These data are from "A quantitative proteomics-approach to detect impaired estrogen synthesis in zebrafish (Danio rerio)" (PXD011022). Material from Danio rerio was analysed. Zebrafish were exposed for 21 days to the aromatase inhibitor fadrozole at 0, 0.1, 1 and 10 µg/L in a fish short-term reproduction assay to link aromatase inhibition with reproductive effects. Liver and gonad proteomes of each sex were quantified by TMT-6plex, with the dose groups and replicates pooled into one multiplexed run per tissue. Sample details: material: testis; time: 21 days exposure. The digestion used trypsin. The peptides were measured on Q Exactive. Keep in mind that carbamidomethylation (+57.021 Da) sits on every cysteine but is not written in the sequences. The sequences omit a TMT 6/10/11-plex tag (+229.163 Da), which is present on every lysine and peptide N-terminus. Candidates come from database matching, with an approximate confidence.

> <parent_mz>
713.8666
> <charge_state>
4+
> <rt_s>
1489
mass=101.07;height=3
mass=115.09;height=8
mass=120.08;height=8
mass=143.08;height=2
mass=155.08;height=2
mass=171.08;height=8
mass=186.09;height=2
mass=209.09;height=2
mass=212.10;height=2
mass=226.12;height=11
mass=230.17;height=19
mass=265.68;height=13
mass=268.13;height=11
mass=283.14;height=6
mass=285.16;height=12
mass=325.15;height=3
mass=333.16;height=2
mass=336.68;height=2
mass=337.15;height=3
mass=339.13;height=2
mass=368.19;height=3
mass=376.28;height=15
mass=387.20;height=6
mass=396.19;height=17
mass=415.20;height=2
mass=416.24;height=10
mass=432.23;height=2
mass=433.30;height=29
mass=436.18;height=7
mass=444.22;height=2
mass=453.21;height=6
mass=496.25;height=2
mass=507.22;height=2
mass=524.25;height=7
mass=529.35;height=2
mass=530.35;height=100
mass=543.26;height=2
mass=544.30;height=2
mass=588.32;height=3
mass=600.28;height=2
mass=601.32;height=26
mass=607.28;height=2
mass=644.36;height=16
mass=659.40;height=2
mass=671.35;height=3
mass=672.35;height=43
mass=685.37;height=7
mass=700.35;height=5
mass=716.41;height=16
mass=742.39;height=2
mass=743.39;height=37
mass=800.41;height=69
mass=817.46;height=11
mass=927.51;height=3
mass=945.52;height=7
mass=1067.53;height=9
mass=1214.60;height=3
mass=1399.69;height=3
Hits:
* GEQGAAGPP[Oxidation]GFQGLP[Oxidation]GPQGATGEPGK (0.65)
Observed mass: 2851.437 Da
Interpreted peaks:
mz,ion
101.07,immonium Q
115.09,int AA-CO
120.08,immonium F
143.08,int AA
155.08,int GP
171.08,int P[Oxidation]G
186.09,int QG
226.12,int PQ
230.17,whole tag
265.68,y3 2+
268.13,int GPP[Oxidation]
283.14,int GPQ
325.15,int GPP[Oxidation]G
333.16,int GFQ
376.28,y1
396.19,int P[Oxidation]GPQ
415.20,int PP[Oxidation]GF
416.24,b2
433.30,y2
453.21,int P[Oxidation]GPQG
524.25,int P[Oxidation]GPQGA
530.35,y3
543.26,int PP[Oxidation]GFQ
544.30,b3
600.28,int PP[Oxidation]GFQG
601.32,b4
644.36,a5
659.40,y4
672.35,b5
716.41,y5
743.39,b6
800.41,b7
817.46,y6
927.51,y8-H2O
945.52,y8
1067.53,b10
1214.60,b11
1399.69,b13